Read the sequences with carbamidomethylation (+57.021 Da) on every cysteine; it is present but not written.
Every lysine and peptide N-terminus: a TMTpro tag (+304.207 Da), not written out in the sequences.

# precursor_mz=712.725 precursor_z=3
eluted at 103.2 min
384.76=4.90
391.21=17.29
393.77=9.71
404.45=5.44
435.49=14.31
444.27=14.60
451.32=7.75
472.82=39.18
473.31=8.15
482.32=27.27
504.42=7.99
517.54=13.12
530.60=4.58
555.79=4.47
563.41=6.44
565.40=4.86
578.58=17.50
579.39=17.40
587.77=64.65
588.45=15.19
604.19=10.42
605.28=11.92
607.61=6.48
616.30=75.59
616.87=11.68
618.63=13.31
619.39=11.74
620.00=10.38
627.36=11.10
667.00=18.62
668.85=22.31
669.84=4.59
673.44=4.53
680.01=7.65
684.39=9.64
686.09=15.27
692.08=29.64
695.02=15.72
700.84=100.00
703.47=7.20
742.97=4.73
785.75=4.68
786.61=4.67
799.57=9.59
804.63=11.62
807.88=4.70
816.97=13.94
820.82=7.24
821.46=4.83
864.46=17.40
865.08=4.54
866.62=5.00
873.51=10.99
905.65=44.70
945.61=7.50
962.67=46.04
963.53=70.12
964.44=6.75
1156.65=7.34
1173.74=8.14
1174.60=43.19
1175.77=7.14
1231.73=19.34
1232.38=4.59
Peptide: VIVSTTGPNPFNTLTDR
Match probability: 0.99
Lower-ranked matches: none in contention
Modifications: only the fixed ones | Backbone bonds with an ion: 11 of 16 | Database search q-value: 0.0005 | Protein's organism: Mus musculus | Precursor neutral mass: 2135.153 Da
Annotated peaks:
391.21,y3
404.45,b1
482.32,y8++
504.42,y4
517.54,b2
578.58,b9-H2O++
587.77,y10++ or b9++
605.28,y5
616.30,y11++
667.00,y12++
703.47,b4
804.63,b5
816.97,b13++
866.62,y7
873.51,b14++
905.65,b6
962.67,b7
963.53,y8
964.44,y8 iso1
1173.74,b9
1174.60,y10
1175.77,y10 iso1
1231.73,y11

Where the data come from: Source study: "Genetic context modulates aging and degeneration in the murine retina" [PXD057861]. The sample was prepared from Mus musculus. The sample: material: retina; mixed conditions: nine mouse strains at 4, 12 and 18 months, both sexes, plus pooled carrier channel. Proteins were cut into peptides with trypsin. MS2 spectra: CID, acquired on Orbitrap Eclipse. MS2 resolution: low (0.5 m/z tolerance).